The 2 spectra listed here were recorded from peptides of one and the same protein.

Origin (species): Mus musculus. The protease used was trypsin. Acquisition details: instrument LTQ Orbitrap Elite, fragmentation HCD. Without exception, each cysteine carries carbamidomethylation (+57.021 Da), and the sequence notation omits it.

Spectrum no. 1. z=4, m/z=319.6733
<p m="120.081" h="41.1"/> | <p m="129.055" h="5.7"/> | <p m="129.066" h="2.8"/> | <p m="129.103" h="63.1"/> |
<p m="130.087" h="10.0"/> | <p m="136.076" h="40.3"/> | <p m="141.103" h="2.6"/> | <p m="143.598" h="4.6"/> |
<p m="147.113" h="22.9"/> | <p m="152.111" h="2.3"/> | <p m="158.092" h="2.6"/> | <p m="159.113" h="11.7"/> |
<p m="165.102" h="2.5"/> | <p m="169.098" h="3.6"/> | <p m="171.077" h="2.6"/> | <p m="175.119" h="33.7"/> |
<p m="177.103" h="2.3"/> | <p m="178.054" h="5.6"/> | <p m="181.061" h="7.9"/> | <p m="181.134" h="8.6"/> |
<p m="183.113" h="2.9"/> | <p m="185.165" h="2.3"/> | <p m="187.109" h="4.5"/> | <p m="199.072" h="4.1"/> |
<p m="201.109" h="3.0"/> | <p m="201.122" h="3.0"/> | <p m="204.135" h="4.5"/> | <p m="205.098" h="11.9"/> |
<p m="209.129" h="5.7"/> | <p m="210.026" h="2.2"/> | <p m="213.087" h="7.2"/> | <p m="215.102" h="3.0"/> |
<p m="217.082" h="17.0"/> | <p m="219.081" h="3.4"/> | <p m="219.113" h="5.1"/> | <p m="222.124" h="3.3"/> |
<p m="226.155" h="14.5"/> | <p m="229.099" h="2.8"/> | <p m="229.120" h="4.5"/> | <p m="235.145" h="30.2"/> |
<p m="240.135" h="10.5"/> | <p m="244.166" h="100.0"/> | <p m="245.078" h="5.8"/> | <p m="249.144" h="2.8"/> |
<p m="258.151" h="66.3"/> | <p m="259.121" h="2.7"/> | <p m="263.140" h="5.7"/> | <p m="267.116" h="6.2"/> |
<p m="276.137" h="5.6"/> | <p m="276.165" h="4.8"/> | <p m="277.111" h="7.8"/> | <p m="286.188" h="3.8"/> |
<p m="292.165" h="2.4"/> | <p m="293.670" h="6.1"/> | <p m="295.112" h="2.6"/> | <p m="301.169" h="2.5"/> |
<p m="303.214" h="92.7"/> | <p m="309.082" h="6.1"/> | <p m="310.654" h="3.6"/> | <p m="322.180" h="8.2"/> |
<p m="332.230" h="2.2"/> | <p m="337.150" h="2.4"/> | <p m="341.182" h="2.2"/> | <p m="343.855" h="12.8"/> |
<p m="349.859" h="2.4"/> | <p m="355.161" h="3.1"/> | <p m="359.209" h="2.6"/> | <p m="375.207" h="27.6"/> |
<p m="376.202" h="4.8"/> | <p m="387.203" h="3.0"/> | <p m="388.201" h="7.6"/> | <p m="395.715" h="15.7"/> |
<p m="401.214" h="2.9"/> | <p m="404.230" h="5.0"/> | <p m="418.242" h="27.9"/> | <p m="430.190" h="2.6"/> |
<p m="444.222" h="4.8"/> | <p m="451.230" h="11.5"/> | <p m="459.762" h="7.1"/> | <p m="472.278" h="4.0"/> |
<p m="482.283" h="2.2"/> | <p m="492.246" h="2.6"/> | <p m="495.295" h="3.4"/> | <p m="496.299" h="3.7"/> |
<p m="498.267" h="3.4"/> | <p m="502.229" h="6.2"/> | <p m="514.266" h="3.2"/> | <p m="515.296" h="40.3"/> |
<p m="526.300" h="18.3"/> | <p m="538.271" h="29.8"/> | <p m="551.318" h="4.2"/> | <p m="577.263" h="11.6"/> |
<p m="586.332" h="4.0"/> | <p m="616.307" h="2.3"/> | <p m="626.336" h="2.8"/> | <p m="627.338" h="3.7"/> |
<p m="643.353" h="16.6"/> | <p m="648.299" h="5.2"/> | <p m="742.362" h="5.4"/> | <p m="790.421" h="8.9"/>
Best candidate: LDEKFGAPDKR
Assignment confidence: very high, 99%
Competing matches: nothing close
Assigned peaks: y1+ (175.119), y2+ (303.214), y2++ (152.111), y3+ (418.242), y4+ (515.296), y4++ (258.151), y5+ (586.332), y5++ (293.670), y6+ (643.353), y6++ (322.180), y7+ (790.421), y7++ (395.715), y8++ (459.762), y9+++ (349.859), y10+++ (388.201), b2+ (229.120), y1-NH3+ (158.092), y2-NH3+ (286.188), y2-NH3++ (143.598), y3-NH3+ (401.214), y3-NH3++ (201.109), y4-NH3+ (498.267), y4-H2O++ (249.144), y7-NH3++ (387.203), a2+ (201.122), internal-FGA (276.137), internal-PDK (341.182), internal-KFGA (404.230), imm(F) (120.081)

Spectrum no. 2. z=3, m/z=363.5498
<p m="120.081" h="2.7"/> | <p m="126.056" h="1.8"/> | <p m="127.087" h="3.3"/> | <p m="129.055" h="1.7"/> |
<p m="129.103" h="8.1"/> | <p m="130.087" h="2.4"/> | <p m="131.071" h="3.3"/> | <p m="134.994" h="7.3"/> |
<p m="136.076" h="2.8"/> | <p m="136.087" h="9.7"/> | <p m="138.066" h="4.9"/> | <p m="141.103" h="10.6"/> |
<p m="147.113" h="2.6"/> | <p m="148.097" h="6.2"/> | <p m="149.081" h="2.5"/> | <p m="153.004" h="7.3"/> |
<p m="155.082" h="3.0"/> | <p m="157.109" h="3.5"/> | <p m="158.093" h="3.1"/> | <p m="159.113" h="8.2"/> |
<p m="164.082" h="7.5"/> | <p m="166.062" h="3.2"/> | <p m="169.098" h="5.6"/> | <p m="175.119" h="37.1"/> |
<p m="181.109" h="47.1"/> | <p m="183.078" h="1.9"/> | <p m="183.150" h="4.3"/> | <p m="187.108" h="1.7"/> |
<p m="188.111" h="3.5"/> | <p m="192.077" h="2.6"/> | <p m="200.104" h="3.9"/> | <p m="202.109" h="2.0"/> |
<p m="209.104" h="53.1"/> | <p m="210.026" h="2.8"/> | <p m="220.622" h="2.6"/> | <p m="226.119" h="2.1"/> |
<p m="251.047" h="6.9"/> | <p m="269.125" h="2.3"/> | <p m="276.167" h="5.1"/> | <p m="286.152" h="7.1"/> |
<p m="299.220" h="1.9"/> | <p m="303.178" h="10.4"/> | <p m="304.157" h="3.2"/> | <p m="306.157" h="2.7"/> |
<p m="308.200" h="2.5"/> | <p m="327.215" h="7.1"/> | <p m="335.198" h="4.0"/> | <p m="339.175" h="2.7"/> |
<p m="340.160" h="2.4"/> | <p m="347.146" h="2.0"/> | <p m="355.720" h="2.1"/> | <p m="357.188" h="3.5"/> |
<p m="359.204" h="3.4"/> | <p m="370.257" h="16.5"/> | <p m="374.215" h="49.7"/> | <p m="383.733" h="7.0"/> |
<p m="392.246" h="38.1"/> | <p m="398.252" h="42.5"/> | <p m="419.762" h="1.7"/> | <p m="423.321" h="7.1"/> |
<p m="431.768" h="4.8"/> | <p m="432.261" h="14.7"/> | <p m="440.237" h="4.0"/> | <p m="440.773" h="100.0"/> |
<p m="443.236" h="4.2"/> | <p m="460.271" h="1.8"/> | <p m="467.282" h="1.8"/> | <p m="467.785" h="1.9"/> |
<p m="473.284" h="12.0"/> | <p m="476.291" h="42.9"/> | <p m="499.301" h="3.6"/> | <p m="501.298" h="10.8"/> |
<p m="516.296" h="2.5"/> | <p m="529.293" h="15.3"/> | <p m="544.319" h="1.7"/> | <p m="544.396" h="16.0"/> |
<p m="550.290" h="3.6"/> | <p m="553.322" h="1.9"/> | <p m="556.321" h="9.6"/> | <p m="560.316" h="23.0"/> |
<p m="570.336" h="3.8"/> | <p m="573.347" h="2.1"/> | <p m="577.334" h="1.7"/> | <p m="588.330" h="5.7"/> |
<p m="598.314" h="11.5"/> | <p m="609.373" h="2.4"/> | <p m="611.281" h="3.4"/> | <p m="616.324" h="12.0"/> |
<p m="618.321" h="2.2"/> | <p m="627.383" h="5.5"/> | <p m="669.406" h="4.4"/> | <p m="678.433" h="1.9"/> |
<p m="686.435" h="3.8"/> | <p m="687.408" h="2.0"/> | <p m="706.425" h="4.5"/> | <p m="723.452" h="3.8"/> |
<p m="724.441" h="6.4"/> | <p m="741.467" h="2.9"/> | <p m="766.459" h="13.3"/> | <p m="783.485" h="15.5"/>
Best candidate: HAPPLLRER
Assignment confidence: very high, 99%
Competing matches: nothing close
Assigned peaks: y1+ (175.119), y4+ (573.347), y5+ (686.435), y6+ (783.485), y6++ (392.246), y7++ (440.773), y8++ (476.291), b2+ (209.104), b3+ (306.157), b4++ (202.109), b5+ (516.296), y1-H2O+ (157.109), y1-NH3+ (158.093), y2-H2O+ (286.152), y3-NH3+ (443.236), y4-NH3+ (556.321), y5-NH3+ (669.406), y6-NH3+ (766.459), y6-NH3++ (383.733), y7-H2O++ (431.768), y7-NH3++ (432.261), y8-H2O++ (467.282), a2+ (181.109), internal-AP-CO (141.103), internal-AP (169.098), internal-PPL (308.200), internal-PLLRE (609.373), internal-PPLLRE (706.425), y8-H2O++ 13C (467.785)

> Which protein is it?
Protein PRRC2A (Prrc2a, Q7TSC1).